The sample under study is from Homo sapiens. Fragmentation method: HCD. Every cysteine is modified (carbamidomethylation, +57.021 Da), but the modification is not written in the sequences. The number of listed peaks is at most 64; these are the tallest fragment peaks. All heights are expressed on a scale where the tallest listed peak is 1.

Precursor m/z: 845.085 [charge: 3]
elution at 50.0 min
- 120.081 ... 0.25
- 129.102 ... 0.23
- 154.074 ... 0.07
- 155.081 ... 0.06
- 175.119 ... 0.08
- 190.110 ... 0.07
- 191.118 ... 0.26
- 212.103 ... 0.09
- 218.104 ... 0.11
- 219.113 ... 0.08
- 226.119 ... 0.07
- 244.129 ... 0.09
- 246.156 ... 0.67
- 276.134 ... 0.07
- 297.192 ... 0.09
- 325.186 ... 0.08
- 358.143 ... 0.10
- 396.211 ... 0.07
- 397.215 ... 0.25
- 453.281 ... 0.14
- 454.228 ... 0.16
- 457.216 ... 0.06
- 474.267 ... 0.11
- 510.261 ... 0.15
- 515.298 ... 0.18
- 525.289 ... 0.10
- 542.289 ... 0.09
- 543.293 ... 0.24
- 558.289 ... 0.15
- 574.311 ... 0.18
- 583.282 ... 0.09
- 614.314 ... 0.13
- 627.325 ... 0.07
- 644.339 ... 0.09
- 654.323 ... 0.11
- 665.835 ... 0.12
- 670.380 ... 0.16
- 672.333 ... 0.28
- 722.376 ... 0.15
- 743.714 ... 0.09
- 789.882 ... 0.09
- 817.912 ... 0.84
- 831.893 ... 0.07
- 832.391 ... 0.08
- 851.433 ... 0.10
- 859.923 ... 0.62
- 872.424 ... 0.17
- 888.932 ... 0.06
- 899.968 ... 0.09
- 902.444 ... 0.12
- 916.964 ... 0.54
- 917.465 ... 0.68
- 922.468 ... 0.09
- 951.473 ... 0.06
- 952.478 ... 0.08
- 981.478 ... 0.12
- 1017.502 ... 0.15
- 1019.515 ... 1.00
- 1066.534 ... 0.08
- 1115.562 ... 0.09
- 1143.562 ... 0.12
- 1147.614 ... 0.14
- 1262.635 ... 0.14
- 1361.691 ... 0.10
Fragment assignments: immonium F (120.081); y1 (175.119); int GPG (212.103); y2 (246.156); int KPA (297.192); int GPGL (325.186); y4 (474.267); y9(2+) (510.261); y5-NH3 (558.289); y10(2+) (574.311); y6 (722.376); y14(2+) (817.912); y7 (851.433); y8 (922.468); y9 (1019.515); y19(2+) (1066.534); y21(2+) (1143.562); y10 (1147.614); y11 (1262.635); y12 (1361.691)
Candidates:
- [+43.0058]-FGPGLEPTGCIVDKPAEFTIDAR: 99%
Theoretical neutral mass: 2532.2319 Da | Explained intensity: 41% | Bonds covered: 13 of 22 | Protein: Filamin-C (FLNC, Q14315) | Location: 673-695 | Neutral mass: 2532.233 Da